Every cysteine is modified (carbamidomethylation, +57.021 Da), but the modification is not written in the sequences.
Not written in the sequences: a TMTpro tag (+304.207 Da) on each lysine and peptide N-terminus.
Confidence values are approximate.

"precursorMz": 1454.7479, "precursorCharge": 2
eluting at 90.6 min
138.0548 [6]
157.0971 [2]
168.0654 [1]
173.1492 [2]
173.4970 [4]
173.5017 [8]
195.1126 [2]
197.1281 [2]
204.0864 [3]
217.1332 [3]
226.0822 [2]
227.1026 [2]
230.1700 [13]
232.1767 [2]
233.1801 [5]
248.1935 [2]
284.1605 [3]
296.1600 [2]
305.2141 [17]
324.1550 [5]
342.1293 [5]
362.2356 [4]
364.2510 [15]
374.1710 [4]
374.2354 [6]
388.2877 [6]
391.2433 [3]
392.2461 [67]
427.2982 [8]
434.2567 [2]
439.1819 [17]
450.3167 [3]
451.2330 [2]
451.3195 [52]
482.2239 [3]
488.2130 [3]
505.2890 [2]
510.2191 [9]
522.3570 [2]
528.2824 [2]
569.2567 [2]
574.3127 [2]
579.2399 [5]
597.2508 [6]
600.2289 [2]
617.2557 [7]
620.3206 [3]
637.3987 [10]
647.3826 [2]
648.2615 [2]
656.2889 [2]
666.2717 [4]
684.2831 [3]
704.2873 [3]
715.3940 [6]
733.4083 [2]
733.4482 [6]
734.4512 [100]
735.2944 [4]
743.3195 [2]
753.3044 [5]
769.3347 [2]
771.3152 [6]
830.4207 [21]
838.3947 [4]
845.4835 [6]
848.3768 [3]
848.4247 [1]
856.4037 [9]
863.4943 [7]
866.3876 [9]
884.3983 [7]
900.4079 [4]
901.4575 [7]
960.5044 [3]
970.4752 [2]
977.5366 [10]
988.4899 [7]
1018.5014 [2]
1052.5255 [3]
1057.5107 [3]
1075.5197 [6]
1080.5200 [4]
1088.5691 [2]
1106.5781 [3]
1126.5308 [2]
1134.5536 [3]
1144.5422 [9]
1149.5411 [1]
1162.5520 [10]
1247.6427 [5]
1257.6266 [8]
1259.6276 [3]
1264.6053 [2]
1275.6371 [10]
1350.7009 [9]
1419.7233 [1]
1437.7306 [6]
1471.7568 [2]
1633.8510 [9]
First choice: SPPEDASSSLPVSPFENEPWK
Assignment confidence: very strong, 99%
Modified residues: only the fixed ones
Formula: C119[13C]14H200N26[15N]4O42
Monoisotopic mass: 2907.4787 Da
Precursor error: +0.9 ppm
Backbone bonds with an ion: 16 of 20
Protein: Small ribosomal subunit protein mS40 (Mrps18b, F6Q5K7)
Residues: 38-58
Species: Rattus norvegicus
Neutral mass: 2907.481 Da
Residues whose order the peaks leave open: P2-E4, P11-V12, P14-F15
Assigned peaks:
734.45: y3
392.25: b1
451.32: y1
830.42: b5
439.18: int. PPED
305.21: whole tag
364.25: a1
977.54: y5
637.40: y2
1275.64: b10
1162.55: b9
1144.54: b9-H2O
1350.70: y8
1633.85: y11
510.22: int. PPEDA
1257.63: b10-H2O
901.46: b6
988.49: b7
863.49: y4
617.26: int. PFENE
1075.52: b8
1437.73: y9
715.39: b4
845.48: y4-H2O
597.25: int. PPEDAS
324.16: int. PPE
342.13: int. PED
1247.64: a10
374.17: int. PFE
1057.51: b8-H2O
284.16: int. PVS
1106.58: y6
488.21: int. PFEN
960.50: y5-NH3
1134.55: a9
1471.76: b12
197.13: int. PV
195.11: int. PP
227.10: int. PE
970.48: b7-H2O
1088.57: y6-H2O
528.28: int. PVSPF
1419.72: y9-H2O

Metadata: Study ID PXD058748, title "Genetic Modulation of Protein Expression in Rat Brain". In terms of species, the sample is from Rattus norvegicus. Recorded for this sample: material: whole brain. The digest was prepared with trypsin. Fragment spectra were generated by HCD and measured on Orbitrap Fusion.